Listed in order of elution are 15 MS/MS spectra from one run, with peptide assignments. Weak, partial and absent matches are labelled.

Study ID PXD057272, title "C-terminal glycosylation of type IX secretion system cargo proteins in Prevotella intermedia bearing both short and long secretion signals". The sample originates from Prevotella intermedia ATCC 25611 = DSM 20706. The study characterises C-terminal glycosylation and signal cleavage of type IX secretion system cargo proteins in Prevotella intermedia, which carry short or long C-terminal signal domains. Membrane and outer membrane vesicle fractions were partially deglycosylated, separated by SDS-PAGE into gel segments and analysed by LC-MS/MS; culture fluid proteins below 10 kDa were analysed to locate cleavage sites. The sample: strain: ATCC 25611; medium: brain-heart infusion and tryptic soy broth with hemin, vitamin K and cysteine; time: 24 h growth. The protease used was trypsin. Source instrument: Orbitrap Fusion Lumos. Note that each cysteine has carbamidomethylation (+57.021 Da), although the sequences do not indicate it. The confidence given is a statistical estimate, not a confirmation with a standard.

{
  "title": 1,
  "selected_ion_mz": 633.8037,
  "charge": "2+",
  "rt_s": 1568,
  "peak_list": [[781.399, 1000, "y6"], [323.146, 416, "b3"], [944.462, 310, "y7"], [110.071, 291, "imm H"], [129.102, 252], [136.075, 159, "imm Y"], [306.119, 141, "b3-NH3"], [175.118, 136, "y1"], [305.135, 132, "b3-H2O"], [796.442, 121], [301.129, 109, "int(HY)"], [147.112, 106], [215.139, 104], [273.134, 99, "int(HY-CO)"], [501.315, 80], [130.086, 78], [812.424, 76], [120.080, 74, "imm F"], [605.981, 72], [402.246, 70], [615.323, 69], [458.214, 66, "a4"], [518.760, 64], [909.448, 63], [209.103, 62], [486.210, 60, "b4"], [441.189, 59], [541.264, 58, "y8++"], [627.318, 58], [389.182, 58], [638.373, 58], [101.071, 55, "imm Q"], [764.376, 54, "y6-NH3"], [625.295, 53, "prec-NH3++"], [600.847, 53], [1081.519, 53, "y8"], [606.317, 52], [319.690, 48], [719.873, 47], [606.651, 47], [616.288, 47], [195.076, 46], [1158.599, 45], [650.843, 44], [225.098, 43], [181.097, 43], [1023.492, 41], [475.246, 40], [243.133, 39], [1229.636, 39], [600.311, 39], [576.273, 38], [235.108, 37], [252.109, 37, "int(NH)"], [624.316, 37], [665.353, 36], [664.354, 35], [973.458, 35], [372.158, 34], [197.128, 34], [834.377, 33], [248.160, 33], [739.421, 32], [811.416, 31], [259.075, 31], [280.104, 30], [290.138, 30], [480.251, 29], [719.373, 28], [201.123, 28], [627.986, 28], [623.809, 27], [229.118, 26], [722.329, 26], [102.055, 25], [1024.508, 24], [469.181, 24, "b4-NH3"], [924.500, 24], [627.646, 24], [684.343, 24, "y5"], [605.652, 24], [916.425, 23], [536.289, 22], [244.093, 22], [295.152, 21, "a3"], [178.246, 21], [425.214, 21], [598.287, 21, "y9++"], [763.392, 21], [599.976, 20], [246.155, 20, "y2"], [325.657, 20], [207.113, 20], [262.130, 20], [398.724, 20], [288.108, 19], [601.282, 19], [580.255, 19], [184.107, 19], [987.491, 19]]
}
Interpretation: ANHYPYQFAR (confidence 0.99)
Bond coverage: 7 of 9
Likely also present: QM[Oxidation]LAHAASFQGTHVINR, 3+, precursor 632.99. Ions: b3 = 389.18; y3 = 402.25; y4 = 501.32; y5 = 638.37; y6 = 739.42; y7 = 796.44; y8 = 924.50; b9 = 973.46; y10 = 1158.60; y11 = 1229.64

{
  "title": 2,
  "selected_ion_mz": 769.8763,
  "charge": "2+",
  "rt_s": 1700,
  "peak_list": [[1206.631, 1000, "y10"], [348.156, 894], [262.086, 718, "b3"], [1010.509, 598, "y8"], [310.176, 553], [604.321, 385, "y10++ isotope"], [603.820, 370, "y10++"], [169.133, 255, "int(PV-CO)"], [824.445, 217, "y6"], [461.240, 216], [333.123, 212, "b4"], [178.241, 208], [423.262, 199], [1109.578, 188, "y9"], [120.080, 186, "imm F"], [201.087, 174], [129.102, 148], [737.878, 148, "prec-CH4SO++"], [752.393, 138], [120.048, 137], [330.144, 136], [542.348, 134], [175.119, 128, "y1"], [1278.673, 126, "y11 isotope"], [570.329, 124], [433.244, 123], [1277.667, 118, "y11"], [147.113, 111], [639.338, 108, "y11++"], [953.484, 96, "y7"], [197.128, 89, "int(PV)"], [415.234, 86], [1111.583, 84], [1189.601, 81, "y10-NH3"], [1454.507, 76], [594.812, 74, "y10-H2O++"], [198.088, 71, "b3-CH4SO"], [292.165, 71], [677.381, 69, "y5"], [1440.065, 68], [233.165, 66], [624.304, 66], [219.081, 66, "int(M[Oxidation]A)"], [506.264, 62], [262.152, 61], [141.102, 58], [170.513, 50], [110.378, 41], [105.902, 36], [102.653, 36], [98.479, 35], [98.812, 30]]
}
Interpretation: GGM[Oxidation]APVGEFCTLKR (confidence 0.99)
Bond coverage: 8 of 13

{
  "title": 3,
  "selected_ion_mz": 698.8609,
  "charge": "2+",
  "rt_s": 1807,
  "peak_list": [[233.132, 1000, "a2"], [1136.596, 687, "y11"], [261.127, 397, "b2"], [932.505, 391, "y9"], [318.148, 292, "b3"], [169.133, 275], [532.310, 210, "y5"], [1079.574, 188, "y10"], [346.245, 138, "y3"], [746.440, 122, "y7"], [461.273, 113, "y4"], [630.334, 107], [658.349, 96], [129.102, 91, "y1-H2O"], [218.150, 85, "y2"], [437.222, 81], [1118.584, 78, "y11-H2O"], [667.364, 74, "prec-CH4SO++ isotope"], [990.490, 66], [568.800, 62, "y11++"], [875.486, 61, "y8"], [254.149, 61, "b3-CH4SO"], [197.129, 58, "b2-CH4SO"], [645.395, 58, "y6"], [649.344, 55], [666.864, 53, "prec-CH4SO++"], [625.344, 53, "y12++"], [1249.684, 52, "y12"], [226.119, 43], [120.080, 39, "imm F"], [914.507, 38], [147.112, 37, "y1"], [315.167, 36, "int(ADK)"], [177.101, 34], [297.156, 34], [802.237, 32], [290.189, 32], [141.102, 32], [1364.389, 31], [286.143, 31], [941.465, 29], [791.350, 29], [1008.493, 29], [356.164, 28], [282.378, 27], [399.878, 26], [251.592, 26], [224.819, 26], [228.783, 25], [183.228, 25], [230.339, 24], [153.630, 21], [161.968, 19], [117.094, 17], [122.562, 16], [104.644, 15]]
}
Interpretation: M[Oxidation]IGFGETIADKAK (confidence 0.99)
Bond coverage: 12 of 12

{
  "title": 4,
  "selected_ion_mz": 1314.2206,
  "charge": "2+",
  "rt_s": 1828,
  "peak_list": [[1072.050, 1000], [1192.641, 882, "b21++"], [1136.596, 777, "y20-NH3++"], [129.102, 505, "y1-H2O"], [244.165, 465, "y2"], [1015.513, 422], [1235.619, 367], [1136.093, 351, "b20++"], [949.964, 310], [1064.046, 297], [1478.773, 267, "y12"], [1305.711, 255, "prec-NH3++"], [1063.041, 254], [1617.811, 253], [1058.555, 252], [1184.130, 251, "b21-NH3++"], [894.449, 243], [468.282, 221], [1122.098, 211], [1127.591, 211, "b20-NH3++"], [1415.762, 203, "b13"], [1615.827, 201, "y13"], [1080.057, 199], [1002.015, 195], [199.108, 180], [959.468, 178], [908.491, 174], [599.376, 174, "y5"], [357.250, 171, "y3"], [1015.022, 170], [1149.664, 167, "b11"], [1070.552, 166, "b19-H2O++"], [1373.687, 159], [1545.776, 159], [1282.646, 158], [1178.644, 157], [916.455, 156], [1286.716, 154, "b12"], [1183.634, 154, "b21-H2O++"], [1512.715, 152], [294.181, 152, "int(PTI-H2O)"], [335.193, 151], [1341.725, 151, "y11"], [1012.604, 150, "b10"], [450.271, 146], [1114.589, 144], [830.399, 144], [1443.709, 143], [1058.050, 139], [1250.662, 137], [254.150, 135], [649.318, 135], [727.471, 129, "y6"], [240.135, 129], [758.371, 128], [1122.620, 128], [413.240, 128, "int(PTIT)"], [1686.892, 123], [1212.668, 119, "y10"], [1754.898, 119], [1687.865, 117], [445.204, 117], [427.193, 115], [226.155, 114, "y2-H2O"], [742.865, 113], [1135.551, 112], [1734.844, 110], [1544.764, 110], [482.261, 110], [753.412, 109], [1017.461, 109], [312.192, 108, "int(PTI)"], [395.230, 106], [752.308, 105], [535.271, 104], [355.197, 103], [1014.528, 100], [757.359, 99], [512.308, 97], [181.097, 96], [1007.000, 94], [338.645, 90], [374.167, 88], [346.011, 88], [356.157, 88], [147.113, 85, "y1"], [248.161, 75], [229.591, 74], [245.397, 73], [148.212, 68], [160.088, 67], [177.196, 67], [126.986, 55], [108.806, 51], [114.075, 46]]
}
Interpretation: IKPTITSSLAHHESNHFKELLPK (confidence 0.90)
Bond coverage: 9 of 22

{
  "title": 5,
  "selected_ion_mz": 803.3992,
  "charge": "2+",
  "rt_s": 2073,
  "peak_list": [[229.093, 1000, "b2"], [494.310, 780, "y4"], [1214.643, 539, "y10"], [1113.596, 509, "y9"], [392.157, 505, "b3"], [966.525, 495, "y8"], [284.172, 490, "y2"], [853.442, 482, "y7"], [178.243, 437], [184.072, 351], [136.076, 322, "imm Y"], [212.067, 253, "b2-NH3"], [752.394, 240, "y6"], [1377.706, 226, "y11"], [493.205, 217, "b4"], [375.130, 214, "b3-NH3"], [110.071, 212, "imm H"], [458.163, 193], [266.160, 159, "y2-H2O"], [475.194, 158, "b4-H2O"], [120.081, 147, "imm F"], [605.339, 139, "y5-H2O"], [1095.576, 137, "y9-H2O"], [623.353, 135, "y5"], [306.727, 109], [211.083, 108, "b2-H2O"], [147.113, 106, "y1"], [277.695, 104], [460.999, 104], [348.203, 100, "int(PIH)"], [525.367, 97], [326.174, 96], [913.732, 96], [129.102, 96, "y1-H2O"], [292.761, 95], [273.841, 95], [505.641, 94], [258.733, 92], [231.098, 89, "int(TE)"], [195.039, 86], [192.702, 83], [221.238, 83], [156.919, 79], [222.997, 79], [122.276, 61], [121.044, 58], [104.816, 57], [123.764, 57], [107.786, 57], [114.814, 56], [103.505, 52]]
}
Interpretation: NNYTFLTEEPIHK (confidence 0.99)
Bond coverage: 10 of 12

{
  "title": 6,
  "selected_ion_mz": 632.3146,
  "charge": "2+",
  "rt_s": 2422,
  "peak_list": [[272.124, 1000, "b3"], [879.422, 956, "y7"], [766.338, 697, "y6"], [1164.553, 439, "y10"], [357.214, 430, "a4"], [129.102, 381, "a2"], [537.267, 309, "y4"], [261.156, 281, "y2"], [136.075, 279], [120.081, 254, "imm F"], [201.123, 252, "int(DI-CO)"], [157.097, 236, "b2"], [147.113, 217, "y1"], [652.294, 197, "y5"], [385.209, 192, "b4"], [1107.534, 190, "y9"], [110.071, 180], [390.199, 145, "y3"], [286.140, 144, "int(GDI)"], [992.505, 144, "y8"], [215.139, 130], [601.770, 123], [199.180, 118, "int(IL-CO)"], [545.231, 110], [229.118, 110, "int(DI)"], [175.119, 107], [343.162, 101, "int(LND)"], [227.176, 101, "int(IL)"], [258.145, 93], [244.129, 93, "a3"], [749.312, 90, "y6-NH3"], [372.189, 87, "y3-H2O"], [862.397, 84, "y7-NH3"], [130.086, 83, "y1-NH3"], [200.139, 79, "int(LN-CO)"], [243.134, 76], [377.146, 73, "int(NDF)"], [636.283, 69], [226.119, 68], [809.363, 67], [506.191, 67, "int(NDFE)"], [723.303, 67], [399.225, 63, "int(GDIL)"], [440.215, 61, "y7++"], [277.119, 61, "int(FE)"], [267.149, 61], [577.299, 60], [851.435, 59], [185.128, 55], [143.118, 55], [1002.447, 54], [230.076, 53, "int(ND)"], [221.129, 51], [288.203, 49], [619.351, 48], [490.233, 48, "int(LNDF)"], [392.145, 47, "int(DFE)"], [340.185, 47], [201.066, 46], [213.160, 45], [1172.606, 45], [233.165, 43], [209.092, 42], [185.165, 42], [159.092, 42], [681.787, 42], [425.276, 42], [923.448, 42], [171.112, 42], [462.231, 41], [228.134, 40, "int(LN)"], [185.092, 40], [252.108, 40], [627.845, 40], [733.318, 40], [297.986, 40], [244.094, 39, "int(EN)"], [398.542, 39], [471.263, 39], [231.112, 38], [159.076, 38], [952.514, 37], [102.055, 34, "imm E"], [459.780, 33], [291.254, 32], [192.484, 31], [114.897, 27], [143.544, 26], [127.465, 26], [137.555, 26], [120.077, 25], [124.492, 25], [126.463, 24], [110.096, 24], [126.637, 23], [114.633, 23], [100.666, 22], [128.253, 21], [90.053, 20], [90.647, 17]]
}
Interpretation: VGDILNDFENK (confidence 0.99)
Bond coverage: 10 of 10

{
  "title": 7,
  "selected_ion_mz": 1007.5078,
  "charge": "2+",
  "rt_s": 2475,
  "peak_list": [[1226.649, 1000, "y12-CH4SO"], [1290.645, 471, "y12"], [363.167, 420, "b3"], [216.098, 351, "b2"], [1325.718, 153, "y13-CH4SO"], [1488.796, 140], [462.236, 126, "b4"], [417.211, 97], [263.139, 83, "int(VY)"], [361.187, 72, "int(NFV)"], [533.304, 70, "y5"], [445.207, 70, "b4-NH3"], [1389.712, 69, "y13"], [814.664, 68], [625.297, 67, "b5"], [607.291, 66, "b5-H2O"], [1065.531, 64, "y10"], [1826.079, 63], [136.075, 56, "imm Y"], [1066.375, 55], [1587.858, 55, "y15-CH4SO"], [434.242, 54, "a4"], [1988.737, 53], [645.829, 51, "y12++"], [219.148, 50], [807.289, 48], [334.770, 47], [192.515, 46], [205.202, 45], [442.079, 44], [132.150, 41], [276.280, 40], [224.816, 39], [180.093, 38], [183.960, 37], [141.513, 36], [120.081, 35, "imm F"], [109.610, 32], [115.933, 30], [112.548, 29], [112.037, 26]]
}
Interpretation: TNFVYVPQGNTLM[Oxidation]SGTIR (confidence 0.90)
Bond coverage: 7 of 17

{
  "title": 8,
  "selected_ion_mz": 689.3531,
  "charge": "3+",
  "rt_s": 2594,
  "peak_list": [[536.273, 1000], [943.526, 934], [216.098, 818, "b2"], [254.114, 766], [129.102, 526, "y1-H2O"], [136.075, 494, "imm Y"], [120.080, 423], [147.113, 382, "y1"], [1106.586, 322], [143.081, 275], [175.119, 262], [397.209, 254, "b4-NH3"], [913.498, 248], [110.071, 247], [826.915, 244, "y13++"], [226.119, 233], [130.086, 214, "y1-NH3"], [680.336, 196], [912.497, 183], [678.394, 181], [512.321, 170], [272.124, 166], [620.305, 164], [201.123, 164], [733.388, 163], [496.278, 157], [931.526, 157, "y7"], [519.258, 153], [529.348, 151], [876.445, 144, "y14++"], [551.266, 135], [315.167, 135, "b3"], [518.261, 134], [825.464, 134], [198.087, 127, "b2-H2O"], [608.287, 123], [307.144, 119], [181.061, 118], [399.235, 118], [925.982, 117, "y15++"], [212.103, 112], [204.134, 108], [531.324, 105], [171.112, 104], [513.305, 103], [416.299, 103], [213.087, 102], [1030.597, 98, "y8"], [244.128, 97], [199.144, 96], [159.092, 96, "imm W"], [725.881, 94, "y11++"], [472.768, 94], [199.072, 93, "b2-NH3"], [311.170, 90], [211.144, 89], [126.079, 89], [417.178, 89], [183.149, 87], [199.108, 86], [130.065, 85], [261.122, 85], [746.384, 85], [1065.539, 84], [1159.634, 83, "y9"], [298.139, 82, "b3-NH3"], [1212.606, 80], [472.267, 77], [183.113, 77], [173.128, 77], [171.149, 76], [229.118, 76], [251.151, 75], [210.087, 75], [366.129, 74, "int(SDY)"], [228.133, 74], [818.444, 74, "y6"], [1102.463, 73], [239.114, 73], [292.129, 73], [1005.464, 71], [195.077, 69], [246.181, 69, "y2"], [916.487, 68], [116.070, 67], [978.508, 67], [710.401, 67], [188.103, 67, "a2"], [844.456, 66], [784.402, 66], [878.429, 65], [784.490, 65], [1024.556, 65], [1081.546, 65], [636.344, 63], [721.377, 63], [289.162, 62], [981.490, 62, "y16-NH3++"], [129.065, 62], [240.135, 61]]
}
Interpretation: SQVVSDYQEVLEKEWVK (confidence 0.99)
Bond coverage: 10 of 16

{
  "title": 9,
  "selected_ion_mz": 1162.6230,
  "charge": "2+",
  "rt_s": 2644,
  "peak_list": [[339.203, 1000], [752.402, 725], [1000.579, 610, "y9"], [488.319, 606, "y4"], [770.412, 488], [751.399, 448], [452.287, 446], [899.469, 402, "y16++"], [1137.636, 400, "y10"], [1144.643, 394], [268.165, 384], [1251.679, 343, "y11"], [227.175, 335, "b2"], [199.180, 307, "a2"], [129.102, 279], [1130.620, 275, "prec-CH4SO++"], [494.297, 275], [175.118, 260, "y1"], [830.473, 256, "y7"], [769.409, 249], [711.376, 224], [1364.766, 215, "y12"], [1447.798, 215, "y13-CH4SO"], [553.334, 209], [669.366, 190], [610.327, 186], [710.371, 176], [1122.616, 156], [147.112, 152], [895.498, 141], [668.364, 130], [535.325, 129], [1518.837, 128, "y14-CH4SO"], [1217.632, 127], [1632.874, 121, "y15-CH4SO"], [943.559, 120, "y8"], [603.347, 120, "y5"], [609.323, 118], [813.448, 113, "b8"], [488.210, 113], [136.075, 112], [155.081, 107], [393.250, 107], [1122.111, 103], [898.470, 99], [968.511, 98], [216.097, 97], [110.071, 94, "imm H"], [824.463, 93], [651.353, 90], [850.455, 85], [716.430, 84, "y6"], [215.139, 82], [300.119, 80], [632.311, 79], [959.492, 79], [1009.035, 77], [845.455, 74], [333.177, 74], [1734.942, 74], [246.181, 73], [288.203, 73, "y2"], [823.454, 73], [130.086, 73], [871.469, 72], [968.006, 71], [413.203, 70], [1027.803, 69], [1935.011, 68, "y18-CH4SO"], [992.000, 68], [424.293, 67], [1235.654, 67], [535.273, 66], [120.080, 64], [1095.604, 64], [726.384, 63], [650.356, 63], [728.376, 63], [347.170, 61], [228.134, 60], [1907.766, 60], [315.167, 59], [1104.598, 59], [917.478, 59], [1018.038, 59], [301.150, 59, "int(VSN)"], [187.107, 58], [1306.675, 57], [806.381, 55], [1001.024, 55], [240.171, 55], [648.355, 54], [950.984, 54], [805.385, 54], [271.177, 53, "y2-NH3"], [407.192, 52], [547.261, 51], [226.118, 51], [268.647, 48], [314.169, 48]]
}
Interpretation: LIVSNTNAM[Oxidation]LNHGINLDSIIR (confidence 0.99)
Bond coverage: 14 of 20

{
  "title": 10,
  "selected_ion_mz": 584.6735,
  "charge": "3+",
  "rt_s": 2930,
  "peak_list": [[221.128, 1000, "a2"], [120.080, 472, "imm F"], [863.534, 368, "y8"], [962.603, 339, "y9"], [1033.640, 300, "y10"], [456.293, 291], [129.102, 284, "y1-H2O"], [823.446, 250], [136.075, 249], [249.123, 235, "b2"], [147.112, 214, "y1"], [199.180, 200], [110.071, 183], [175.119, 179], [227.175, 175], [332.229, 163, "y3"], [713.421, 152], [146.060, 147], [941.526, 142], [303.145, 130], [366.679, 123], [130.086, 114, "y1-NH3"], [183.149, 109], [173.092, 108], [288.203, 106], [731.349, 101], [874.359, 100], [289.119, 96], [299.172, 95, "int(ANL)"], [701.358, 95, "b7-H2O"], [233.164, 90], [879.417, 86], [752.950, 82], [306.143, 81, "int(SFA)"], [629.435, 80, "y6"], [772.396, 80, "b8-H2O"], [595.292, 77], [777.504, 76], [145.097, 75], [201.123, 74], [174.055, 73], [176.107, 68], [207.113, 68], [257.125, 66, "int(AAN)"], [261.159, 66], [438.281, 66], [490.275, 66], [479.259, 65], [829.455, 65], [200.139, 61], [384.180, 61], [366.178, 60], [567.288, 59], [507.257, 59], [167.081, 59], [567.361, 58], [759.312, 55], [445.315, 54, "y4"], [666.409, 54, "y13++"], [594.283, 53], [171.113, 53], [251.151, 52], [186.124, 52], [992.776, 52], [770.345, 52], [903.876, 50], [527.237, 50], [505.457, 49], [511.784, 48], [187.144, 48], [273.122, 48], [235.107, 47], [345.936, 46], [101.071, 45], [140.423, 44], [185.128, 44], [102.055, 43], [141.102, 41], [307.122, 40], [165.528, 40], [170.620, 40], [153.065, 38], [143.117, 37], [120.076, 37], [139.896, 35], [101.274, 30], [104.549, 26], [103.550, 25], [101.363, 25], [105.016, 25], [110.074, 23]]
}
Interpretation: TFTAANLAVSFALLGKK (confidence 0.99)
Bond coverage: 9 of 16

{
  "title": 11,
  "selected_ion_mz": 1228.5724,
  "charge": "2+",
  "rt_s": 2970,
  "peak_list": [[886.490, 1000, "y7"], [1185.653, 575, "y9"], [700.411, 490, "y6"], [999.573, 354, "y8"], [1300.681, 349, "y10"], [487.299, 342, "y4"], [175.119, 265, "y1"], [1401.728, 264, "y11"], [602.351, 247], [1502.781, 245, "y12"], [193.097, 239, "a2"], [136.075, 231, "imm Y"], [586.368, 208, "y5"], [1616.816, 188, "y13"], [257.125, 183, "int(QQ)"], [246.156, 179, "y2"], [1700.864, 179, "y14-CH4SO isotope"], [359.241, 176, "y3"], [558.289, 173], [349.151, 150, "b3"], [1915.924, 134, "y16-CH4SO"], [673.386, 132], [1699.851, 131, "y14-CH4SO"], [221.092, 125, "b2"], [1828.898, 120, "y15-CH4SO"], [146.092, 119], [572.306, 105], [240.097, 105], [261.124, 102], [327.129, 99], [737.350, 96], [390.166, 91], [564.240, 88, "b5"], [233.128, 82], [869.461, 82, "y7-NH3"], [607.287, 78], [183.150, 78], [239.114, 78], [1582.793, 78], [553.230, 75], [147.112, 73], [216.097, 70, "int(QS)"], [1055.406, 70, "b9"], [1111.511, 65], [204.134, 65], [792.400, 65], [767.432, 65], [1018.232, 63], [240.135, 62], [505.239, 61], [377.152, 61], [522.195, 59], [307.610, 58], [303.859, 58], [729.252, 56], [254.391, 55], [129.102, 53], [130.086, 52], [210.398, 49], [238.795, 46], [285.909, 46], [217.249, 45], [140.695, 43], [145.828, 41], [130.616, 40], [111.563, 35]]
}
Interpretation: GYQQSEM[Oxidation]NTTDWIWNVQLAR (confidence 0.99)
Bond coverage: 16 of 19

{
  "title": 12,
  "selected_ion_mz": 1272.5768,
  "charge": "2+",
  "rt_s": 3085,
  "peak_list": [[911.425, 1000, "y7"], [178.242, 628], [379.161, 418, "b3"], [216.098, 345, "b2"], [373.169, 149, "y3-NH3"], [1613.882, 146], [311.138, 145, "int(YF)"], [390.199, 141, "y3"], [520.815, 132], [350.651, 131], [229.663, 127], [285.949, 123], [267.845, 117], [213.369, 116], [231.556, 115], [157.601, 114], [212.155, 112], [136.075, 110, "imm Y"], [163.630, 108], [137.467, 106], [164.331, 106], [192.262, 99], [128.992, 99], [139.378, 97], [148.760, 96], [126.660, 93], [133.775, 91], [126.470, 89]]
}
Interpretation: SQYFYIDNDM[Oxidation]INIPFNYQDK (confidence 0.60)

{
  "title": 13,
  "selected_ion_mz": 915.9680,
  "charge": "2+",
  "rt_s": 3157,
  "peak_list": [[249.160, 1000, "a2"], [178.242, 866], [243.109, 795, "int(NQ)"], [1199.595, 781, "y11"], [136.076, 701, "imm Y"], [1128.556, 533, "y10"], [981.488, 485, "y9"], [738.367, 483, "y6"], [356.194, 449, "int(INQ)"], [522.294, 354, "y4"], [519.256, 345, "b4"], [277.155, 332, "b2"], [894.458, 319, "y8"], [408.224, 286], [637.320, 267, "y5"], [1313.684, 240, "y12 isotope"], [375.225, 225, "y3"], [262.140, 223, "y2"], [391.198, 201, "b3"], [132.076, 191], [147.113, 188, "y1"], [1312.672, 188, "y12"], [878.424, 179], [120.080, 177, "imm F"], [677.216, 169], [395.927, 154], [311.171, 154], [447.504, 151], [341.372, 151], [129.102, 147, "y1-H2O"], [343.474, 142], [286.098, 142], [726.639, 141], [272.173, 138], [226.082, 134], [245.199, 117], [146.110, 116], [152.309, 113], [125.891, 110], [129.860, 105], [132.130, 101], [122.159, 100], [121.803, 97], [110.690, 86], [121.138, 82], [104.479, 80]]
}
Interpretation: YINQIAFSGVTDFLDK (confidence 0.99)
Bond coverage: 13 of 15

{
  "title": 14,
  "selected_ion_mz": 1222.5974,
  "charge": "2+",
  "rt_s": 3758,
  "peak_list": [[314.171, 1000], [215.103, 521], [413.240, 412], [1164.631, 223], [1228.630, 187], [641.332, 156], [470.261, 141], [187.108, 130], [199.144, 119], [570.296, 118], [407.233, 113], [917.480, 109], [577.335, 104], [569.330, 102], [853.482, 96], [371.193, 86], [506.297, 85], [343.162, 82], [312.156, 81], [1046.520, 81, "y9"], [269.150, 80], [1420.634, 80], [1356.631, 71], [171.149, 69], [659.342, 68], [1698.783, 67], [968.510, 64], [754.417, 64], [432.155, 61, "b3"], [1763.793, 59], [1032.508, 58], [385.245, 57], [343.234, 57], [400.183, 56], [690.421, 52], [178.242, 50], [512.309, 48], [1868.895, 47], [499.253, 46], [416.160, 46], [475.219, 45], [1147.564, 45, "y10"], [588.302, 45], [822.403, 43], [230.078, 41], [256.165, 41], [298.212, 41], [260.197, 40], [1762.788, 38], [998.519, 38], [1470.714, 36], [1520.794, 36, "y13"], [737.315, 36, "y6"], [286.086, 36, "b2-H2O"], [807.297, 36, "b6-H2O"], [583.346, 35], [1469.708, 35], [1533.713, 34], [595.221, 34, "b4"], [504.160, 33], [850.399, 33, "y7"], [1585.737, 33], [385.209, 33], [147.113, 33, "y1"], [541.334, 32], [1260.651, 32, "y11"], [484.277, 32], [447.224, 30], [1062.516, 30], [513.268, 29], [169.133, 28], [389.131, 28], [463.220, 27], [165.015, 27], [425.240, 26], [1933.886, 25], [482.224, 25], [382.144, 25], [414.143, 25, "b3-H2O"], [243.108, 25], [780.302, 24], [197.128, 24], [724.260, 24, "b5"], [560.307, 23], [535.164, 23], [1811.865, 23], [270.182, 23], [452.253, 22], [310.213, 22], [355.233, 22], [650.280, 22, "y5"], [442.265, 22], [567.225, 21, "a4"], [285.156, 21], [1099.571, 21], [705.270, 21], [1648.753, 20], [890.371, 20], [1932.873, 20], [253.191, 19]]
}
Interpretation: [Acetyl]-M[Oxidation]NQYETVFILTPVLSDEQMK (confidence 0.90)
Bond coverage: 11 of 19

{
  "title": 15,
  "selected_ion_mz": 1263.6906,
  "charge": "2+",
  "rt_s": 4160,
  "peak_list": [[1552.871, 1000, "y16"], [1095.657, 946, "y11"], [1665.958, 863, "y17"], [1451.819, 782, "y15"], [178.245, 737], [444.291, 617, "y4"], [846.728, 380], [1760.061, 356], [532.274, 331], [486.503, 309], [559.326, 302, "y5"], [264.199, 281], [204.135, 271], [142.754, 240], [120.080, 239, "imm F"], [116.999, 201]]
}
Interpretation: EISIGDFVLTGGELPAAIIADAVVR (confidence 0.90)
Bond coverage: 6 of 24